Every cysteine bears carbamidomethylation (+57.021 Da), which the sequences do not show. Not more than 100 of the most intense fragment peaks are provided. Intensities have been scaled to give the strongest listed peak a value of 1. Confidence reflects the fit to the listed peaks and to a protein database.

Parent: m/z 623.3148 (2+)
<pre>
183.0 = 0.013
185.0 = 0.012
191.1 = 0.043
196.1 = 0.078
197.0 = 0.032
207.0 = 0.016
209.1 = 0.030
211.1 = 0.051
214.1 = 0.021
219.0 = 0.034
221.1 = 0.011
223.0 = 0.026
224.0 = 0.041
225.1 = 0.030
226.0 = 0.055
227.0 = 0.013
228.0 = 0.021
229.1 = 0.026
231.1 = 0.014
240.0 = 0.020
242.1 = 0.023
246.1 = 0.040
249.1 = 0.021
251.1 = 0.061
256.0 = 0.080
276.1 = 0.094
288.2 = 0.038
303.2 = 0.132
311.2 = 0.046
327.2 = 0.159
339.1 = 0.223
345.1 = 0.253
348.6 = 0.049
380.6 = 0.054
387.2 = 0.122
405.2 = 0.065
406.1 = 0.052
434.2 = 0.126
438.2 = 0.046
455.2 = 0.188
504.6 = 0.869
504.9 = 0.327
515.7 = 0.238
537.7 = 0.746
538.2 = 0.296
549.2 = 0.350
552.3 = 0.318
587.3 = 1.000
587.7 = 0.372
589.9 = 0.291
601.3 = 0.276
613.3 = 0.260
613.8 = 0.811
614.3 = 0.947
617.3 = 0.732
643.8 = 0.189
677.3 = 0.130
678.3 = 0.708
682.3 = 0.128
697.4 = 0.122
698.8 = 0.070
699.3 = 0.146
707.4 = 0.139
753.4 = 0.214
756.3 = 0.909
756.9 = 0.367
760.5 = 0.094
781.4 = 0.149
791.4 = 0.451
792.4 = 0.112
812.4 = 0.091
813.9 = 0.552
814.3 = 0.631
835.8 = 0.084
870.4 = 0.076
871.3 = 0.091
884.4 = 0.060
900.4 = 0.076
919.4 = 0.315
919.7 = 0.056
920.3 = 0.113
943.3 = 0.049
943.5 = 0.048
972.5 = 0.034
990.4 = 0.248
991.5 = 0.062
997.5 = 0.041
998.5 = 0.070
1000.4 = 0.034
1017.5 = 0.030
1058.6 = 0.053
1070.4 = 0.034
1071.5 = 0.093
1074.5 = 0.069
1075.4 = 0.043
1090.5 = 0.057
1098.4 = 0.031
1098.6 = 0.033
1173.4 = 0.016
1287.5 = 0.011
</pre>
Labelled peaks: 246.1 -> y2 +AR; 303.2 -> y3 +G; 434.2 -> y4 +M; 549.2 -> y5 +D; 678.3 -> y6 +E; 791.4 -> y7 +L; 919.4 -> y8 +Q; 990.4 -> y9 +A; 552.3 -> y10(2+) +I; 587.7 -> y11(2+) +A; 256.0 -> b3 +AAI; 327.2 -> b4 +A; 455.2 -> b5 +Q; 697.4 -> b7 +LE; 812.4 -> b8 +D; 943.3 -> b9 +M; 1000.4 -> b10 +G; 1071.5 -> b11 +A; 229.1 -> y2-17; 387.2 -> y7-18(2+); 438.2 -> b5-17; 614.3 -> precursor-18(2+); 792.4 -> y7 isotope; 991.5 -> y9 isotope
Rank 1: AAIAQLEDMGAR (0.99)
Modifications: none; Elemental formula: C51H88N16O18S; Calculated monoisotopic mass: 1244.6183 Da; Mass error: -2.6 ppm; Share of listed intensity explained: 30%; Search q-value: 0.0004; Taxon: Acidithiobacillus caldus; Precursor neutral mass: 1244.615 Da; Stretches of unproven order: none

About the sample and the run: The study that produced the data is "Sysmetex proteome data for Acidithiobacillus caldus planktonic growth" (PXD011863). Species: Acidithiobacillus caldus. Recorded for this sample: material: planktonic cells. Protease for the digest: trypsin. MS instrument: LTQ Orbitrap Elite. The fragment scans are low resolution (about ±0.5 m/z).